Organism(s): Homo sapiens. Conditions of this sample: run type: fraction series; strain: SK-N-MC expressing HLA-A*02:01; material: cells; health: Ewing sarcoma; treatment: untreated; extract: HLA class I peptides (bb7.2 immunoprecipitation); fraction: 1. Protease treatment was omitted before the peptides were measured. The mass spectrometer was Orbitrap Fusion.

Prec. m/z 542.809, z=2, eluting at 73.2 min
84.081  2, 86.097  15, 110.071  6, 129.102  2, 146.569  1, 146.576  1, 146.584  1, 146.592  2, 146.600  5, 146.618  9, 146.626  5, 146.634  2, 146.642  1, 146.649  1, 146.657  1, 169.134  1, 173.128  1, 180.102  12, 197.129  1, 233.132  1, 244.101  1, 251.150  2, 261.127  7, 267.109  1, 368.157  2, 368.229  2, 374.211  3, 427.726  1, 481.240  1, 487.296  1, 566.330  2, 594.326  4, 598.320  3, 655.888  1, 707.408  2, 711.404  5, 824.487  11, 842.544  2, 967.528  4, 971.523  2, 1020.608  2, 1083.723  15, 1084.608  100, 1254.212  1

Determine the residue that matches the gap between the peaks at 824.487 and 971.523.
The spacing of 147.036 matches methionine (M) with oxidation, whose residue mass is 147.035.

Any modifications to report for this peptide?
Yes, it has oxidation on M2.

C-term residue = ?
V, valine.

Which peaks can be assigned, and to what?
L/I immonium: 86.10
H immonium: 110.07
b2-CH4SO: 197.13
a2: 233.13
b2: 261.13
int(TEH): 368.16
y3: 368.23
b3: 374.21
b7++: 427.73
int(LTEH): 481.24
b4: 487.30
y5: 598.32
y6: 711.40
y7: 824.49
b8: 967.53
y8: 971.52
precursor: 1084.61

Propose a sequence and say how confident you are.
- IM(+15.99)ILTEHLV, 0.99